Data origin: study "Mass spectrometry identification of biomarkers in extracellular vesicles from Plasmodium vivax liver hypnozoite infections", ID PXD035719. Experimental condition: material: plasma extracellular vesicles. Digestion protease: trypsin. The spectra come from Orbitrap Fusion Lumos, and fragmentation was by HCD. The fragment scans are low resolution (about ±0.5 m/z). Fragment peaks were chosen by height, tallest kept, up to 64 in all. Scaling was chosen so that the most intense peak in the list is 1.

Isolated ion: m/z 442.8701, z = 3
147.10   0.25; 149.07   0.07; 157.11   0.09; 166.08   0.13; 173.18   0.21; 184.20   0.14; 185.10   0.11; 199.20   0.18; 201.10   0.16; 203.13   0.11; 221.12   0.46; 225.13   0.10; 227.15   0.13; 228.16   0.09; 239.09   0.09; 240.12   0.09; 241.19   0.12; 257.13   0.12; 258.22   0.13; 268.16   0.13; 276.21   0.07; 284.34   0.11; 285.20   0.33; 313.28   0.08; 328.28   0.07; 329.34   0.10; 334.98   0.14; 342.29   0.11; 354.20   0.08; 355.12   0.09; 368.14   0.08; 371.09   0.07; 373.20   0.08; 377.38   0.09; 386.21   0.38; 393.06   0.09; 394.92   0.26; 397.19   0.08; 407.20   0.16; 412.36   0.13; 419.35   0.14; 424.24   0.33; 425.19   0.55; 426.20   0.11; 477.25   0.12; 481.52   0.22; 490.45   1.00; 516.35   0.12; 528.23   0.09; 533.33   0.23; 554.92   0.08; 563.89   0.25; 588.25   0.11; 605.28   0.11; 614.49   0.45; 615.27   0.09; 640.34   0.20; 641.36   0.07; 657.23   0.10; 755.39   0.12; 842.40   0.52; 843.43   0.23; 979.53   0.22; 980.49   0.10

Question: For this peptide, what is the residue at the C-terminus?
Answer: Lysine, written K.

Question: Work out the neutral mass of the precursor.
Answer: Mass (neutral) 1325.588 Da, computed as (m/z − 1.00728) × 3.

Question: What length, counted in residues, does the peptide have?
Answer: The peptide is 11 residues long.

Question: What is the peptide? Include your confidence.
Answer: VTFHSDYSNEK
Confidence: 99%

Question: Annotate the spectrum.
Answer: 147.10: y1; 276.21: y2; 477.25: y4; 640.34: y5; 755.39: y6; 842.40: y7; 979.53: y8; 490.45: y8^2; 563.89: y9^2; 614.49: y10^2; 201.10: b2; 258.22: y2-18; 373.20: y3-17; 173.18: a2; 641.36: y5 M+1; 843.43: y7 M+1; 980.49: y8 M+1

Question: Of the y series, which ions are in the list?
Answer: y1, y2, y4, y5, y6, y7, y8, y9 and y10.

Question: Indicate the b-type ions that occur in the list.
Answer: b2.

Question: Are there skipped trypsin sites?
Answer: No, none.

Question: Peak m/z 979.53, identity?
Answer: The annotation at m/z 979.53 is y8, which stands for the last 8 residues (HSDYSNEK), charge 1+.